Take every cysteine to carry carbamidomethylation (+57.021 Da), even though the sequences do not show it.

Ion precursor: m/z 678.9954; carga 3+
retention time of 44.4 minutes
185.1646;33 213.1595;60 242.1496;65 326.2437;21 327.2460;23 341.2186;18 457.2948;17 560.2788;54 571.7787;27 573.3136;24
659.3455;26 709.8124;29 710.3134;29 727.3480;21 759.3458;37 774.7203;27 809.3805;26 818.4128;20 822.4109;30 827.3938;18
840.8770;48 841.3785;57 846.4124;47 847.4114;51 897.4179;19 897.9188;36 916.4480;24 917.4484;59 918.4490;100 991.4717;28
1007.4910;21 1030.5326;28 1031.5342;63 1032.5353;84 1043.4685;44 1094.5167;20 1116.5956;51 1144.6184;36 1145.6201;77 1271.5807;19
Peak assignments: 242.1496 is b3, 709.8124 is y12^2, 710.3134 is y12^2 13C, 727.3480 is y13-64^2, 759.3458 is y13^2, 827.3938 is y7, 840.8770 is y14^2, 841.3785 is y14^2 13C, 897.4179 is y15^2, 897.9188 is y15^2 13C, 1043.4685 is y9, 1271.5807 is y11
First choice: AAVLYVM(+15.99)DLSEQCGHGLR (0.90)
PTMs: oxidation on M7 | Monoisotopic mass: 2033.9663 Da | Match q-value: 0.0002 | Protein match: GTP-binding protein 4 (GTPBP4, Q9BZE4) | Species: Homo sapiens | Measured neutral mass: 2033.964 Da | Stretches of unproven order: A1-V3, D8-L9, S10-E11, Q12-R18

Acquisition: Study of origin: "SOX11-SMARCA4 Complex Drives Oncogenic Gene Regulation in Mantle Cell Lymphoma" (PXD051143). The sample was obtained from Homo sapiens. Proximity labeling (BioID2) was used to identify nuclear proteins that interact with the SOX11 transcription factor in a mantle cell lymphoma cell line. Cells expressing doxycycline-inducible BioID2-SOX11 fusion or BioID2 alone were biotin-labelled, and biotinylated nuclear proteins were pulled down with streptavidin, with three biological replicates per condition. Sample conditions: strain: JVM2; material: nuclear protein extract; genotype: BioID2-SOX11 fusion; treatment: doxycycline 0.1 ug/mL and biotin 50 uM; time: 24 h; extract: streptavidin pull-down of biotinylated proteins. Cleavage enzyme: trypsin. The instrument was Orbitrap Fusion Lumos, and the fragmentation method was HCD.